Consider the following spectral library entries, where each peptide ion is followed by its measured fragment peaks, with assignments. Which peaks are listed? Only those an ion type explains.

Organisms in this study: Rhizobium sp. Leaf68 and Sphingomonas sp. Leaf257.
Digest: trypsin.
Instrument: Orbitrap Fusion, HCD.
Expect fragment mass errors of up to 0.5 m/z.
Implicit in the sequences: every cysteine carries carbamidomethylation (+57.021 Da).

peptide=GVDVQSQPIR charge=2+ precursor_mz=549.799
x: 129.14, I: 64, ann: a2
x: 157.09, I: 38, ann: b2
x: 175.12, I: 18, ann: y1
x: 272.10, I: 80, ann: b3
x: 343.19, I: 24, ann: a4
x: 355.66, I: 15, ann: y6-H2O^2
x: 364.76, I: 5, ann: y6^2
x: 368.22, I: 7, ann: y3-NH3
x: 371.20, I: 13, ann: b4
x: 385.23, I: 55, ann: y3
x: 386.34, I: 5, ann: y3 M+1
x: 471.22, I: 6, ann: a5
x: 495.38, I: 4, ann: y4-H2O
x: 496.33, I: 7, ann: y4-NH3
x: 513.27, I: 17, ann: y4
x: 514.21, I: 3, ann: y4 M+1
x: 583.29, I: 4, ann: y5-NH3
x: 600.39, I: 89, ann: y5
x: 601.27, I: 12, ann: y5 M+1
x: 710.45, I: 8, ann: y6-H2O
x: 711.45, I: 10, ann: y6-NH3
x: 728.42, I: 100, ann: y6
x: 729.42, I: 19, ann: y6 M+1
x: 827.52, I: 22, ann: y7
x: 924.39, I: 4, ann: b9
x: 925.50, I: 5, ann: y8-NH3
x: 942.52, I: 31, ann: y8
x: 943.33, I: 7, ann: y8 M+1
Confidence: 0.99